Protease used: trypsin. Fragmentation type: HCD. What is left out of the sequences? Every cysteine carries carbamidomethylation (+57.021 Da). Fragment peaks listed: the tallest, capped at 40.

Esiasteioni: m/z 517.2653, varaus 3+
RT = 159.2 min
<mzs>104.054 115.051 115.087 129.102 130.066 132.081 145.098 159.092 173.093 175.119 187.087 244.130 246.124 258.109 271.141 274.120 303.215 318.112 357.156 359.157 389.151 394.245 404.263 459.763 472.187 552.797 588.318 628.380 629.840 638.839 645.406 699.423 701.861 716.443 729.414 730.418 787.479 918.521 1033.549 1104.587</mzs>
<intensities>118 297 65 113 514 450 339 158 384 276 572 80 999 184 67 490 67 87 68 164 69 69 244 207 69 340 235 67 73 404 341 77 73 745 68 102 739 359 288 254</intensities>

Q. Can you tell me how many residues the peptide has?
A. 14 residues long.

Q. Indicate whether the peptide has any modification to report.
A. No reportable modification.

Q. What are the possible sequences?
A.
1. SWTAADMAAQITKR (99%)

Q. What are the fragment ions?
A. y1 (175.119) | y2 (303.215) | y3 (404.263) | y5 (645.406) | y6 (716.443) | y7 (787.479) | y7²⁺ (394.245) | y8 (918.521) | y8²⁺ (459.763) | y9 (1033.549) | y10 (1104.587) | y10²⁺ (552.797) | y11²⁺ (588.318) | y12²⁺ (638.839) | b2 (274.120) | y5-NH3 (628.380) | y6-NH3 (699.423) | y12-H2O²⁺ (629.840) | b3-H2O (357.156) | a2 (246.124) | int(TA-CO) (145.098) | int(TA) (173.093) | int(TAA) (244.130) | int(AAD) (258.109) | int(AAQ) (271.141) | int(ADM) (318.112) | int(TAAD) (359.157) | int(AADM) (389.151) | imm(M) (104.054) | imm(W) (159.092)

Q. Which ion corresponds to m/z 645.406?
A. The m/z 645.406 peak is y5, meaning the last 5 residues (QITKR), charge 1+.

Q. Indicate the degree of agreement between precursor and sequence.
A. The calculated m/z comes out at 517.2646, for an error of +1.4 ppm.

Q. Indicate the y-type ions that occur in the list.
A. y1, y2, y3, y5, y6, y7, y8, y9, y10, y11 and y12.